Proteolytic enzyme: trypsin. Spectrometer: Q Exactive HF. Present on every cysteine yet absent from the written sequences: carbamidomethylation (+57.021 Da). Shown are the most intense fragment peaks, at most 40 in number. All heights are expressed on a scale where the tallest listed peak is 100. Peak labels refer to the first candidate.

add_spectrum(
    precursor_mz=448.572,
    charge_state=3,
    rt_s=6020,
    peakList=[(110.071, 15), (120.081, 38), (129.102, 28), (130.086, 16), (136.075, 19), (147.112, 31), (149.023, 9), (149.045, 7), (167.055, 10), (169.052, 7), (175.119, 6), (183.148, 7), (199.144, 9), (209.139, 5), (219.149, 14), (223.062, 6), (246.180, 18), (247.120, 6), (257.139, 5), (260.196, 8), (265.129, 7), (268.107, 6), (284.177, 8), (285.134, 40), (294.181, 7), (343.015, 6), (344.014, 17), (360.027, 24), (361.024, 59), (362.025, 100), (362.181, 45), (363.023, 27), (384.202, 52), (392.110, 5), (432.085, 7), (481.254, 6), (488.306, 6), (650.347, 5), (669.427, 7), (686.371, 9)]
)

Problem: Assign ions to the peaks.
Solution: 110.071 [immonium H], 120.081 [immonium F], 129.102 [y1-H2O], 130.086 [y1-NH3], 147.112 [y1], 246.180 [y2], 257.139 [a2], 285.134 [b2], 384.202 [b3], 392.110 [internal DM(ox)E], 481.254 [b4], 488.306 [y4], 686.371 [y6-CH4SO]

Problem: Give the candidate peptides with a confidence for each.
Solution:
- FHVPIDM(ox)EIVK	99%

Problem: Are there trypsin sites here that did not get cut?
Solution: The peptide contains none.

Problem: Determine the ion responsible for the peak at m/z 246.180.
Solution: m/z 246.180, ion y2, the last 2 residues (VK), charge 1+.